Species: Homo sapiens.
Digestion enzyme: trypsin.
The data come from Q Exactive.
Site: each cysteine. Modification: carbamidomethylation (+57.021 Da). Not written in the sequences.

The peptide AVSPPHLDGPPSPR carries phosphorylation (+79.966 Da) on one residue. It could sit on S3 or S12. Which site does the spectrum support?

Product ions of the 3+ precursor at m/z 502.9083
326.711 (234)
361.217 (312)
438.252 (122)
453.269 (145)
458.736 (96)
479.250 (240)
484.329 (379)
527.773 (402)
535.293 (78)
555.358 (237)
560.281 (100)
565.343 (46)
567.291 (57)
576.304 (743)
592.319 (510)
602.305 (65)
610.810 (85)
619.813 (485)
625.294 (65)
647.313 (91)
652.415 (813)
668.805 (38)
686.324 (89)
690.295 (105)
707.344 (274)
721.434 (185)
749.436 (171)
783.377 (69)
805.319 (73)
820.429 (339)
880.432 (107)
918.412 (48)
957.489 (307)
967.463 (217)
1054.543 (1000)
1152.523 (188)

S12, not S3, is consistent with y6 at 690.295, y7 at 805.319 and y10 at 1152.523. The modification lies on S12, hence AVSPPHLDGPPS[Phospho]PR.

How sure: 0.99
Interpreted peaks: y6 (690.295) | y7 (805.319) | y8 (918.412) | y10 (1152.523) | y11^2 (625.294) | y12^2 (668.805) | y4-H3PO4 (438.252) | y5-H3PO4 (535.293) | y6-H3PO4 (592.319) | y7-H3PO4 (707.344) | y8-H3PO4 (820.429) | y9-H3PO4 (957.489) | y9-H3PO4^2 (479.250) | y10-H3PO4 (1054.543) | y10-H3PO4^2 (527.773) | y11-H3PO4^2 (576.304) | y12-H3PO4^2 (619.813) | int PPHLD (560.281)